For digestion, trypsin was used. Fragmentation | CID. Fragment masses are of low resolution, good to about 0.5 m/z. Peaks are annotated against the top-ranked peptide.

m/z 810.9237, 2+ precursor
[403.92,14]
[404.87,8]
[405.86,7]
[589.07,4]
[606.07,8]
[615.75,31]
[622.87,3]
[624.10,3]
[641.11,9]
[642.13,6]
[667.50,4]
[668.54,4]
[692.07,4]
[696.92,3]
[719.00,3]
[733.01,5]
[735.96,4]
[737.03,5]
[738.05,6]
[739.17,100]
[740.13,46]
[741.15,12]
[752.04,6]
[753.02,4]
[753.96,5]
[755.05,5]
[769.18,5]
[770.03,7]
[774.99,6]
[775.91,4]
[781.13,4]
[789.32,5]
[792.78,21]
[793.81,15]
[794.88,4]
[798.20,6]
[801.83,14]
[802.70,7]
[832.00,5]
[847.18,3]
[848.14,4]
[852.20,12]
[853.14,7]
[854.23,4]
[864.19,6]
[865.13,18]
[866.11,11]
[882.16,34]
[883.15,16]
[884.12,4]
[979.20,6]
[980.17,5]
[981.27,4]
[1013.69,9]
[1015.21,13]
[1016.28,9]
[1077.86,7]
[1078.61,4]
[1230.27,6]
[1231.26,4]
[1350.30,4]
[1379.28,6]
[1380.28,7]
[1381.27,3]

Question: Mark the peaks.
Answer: y5 (642.13); y6 +P (739.17); y7 +I (852.20); y8 +Y (1015.21); b5 (606.07); b6 +Y (769.18); b7 +I (882.16); b8 +P (979.20); y5-H2O (624.10); b5-NH3 (589.07); b6-NH3 (752.04); b7-H2O (864.19); b7-NH3 (865.13); precursor-H2O^2 (801.83); y6+i (740.13); b6-NH3+i (753.02); y7+i (853.14); b7-NH3+i (866.11); b7+i (883.15); b8+i (980.17); y8+i (1016.28)

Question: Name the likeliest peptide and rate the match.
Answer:
1. LQSNYYIPEQLPR (99%)

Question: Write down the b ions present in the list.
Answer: b5, b6, b7 and b8.